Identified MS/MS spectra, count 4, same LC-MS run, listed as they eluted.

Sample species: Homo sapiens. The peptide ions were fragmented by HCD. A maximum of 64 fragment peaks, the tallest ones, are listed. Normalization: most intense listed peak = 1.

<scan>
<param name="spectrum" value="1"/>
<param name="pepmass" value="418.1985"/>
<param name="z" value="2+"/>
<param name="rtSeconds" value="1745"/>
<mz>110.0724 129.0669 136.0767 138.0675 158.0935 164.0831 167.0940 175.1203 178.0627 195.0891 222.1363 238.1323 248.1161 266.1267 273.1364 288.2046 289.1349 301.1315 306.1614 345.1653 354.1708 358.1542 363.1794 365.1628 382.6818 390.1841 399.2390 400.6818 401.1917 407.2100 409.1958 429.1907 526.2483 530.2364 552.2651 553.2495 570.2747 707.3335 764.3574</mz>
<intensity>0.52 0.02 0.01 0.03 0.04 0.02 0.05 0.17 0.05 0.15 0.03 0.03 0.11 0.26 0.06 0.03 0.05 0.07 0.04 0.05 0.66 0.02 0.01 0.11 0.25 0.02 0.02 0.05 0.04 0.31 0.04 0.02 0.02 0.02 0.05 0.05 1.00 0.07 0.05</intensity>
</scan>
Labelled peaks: 110.0724 = imm. H, 129.0669 = b2, 136.0767 = imm. Y, 158.0935 = y1-NH3, 167.0940 = int(GH-CO), 175.1203 = y1, 195.0891 = int(GH), 238.1323 = a3, 248.1161 = b3-H2O, 266.1267 = b3, 273.1364 = int(HY-CO), 289.1349 = y2-NH3, 301.1315 = int(HY), 306.1614 = y2, 345.1653 = y5-H2O^2, 354.1708 = y5^2, 358.1542 = int(GHY), 382.6818 = y6^2, 390.1841 = y3-NH3, 407.2100 = y3, 409.1958 = precursor-H2O^2, 429.1907 = b4, 530.2364 = b5, 552.2651 = y4-H2O, 553.2495 = y4-NH3, 570.2747 = y4, 707.3335 = y5, 764.3574 = y6
Proposed sequence: AGHYTMR
P(correct): 0.99

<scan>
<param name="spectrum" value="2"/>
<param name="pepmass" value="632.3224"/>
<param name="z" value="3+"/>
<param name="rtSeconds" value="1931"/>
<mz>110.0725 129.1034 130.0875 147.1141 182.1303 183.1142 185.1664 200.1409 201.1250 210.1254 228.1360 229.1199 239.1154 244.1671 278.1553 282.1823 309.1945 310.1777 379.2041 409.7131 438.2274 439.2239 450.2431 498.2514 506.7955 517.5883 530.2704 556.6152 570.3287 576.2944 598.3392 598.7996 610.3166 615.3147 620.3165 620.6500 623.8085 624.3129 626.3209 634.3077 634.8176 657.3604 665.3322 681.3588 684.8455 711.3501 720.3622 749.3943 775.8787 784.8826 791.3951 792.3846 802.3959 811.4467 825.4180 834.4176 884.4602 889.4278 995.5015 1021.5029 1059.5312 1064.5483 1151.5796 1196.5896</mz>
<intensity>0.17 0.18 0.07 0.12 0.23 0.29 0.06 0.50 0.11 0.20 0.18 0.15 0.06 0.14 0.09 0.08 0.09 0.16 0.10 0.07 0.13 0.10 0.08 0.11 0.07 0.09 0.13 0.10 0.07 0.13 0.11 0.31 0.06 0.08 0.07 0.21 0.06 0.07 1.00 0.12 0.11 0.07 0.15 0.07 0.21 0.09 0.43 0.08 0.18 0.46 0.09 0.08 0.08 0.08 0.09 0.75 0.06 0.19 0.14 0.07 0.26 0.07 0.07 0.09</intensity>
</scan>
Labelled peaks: 110.0725 = imm. H, 129.1034 = y1-H2O, 130.0875 = y1-NH3, 147.1141 = y1, 183.1142 = int(LS-H2O), 200.1409 = a2, 201.1250 = int(LS), 210.1254 = b2-H2O, 228.1360 = b2, 229.1199 = int(VE), 278.1553 = y2, 309.1945 = b3-H2O, 310.1777 = b3-NH3, 379.2041 = y3, 409.7131 = b8-H2O^2, 438.2274 = b9-H2O^2, 439.2239 = b4-NH3, 450.2431 = y4, 530.2704 = y10^2, 556.6152 = y16^3, 598.7996 = y11^2, 626.3209 = precursor-H2O^3, 665.3322 = y6, 681.3588 = b7-H2O, 684.8455 = y13^2, 711.3501 = y14-H2O^2, 720.3622 = y14^2, 775.8787 = y15-H2O^2, 784.8826 = y15^2, 802.3959 = y7, 825.4180 = y16-H2O^2, 834.4176 = y16^2, 889.4278 = y8, 1059.5312 = y10, 1196.5896 = y11
Proposed sequence: QVVEATAHGLSHSQATMK
P(correct): 0.99

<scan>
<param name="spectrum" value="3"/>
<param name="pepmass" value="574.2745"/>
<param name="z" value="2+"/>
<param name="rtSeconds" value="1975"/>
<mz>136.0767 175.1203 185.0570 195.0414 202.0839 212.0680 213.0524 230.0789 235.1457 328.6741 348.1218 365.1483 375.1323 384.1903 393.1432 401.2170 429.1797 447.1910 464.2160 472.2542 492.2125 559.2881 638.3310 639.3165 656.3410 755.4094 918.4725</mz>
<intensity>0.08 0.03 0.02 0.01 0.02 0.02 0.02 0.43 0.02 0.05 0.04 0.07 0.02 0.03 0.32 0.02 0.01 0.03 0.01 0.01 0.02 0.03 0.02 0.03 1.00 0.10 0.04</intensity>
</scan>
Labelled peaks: 136.0767 = imm. Y, 175.1203 = y1, 202.0839 = a2, 212.0680 = b2-H2O, 213.0524 = b2-NH3, 230.0789 = b2, 328.6741 = y6^2, 365.1483 = a3, 375.1323 = b3-H2O, 384.1903 = y3-NH3, 393.1432 = b3, 401.2170 = y3, 464.2160 = a4, 472.2542 = y4, 492.2125 = b4, 559.2881 = y5, 638.3310 = y6-H2O, 639.3165 = y6-NH3, 656.3410 = y6, 755.4094 = y7, 918.4725 = y8
Proposed sequence: DNYVPSAPER
P(correct): 0.99

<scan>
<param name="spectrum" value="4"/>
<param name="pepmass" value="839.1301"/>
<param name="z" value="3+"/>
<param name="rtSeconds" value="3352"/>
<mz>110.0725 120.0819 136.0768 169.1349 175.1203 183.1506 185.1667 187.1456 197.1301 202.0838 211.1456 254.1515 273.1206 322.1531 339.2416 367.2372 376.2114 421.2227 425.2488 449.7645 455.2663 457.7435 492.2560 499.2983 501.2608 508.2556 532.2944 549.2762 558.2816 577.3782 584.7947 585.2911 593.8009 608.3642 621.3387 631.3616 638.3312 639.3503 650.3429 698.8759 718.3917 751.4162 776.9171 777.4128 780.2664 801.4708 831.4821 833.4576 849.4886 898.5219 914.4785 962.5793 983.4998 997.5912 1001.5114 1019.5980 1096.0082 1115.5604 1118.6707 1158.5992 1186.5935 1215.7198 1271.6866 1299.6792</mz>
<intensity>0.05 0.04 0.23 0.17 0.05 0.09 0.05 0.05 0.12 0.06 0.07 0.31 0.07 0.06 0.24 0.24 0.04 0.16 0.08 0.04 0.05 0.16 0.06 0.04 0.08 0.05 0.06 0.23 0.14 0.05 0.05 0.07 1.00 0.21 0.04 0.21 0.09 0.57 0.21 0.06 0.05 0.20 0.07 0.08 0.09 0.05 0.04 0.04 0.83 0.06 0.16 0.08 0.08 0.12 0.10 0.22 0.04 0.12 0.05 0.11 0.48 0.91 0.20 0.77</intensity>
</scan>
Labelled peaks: 110.0725 = imm. H, 136.0768 = imm. Y, 169.1349 = int(PV-CO), 183.1506 = int(LP-CO), 197.1301 = int(PV), 202.0838 = int(SN), 211.1456 = int(LP), 254.1515 = int(PVG), 273.1206 = int(SNA), 322.1531 = int(PSH), 367.2372 = int(LPVG), 376.2114 = b7^2, 421.2227 = b4-NH3, 425.2488 = y8^2, 455.2663 = y4, 457.7435 = b8^2, 492.2560 = b5-NH3, 501.2608 = b9^2, 508.2556 = int(PSHVS), 532.2944 = int(PLPSH), 549.2762 = b10-H2O^2, 558.2816 = b10^2, 577.3782 = int(PVGLPL), 584.7947 = b11-H2O^2, 585.2911 = b11-NH3^2, 593.8009 = b11^2, 608.3642 = y12^2, 621.3387 = y6-H2O, 631.3616 = int(PLPSHV), 638.3312 = b6, 639.3503 = y6, 650.3429 = b12^2, 698.8759 = b13^2, 751.4162 = b7, 776.9171 = b15^2, 777.4128 = b15^2 isotope, 831.4821 = y8-H2O, 833.4576 = b16^2, 849.4886 = y8, 914.4785 = b8, 962.5793 = y9, 983.4998 = b9-H2O, 1001.5114 = b9, 1019.5980 = y10, 1115.5604 = b10, 1118.6707 = y11, 1158.5992 = a11, 1186.5935 = b11, 1215.7198 = y12, 1271.6866 = a12, 1299.6792 = b12
Proposed sequence: RPPSAELYSNALPVGLPLPSHVSL at M+1
P(correct): 0.90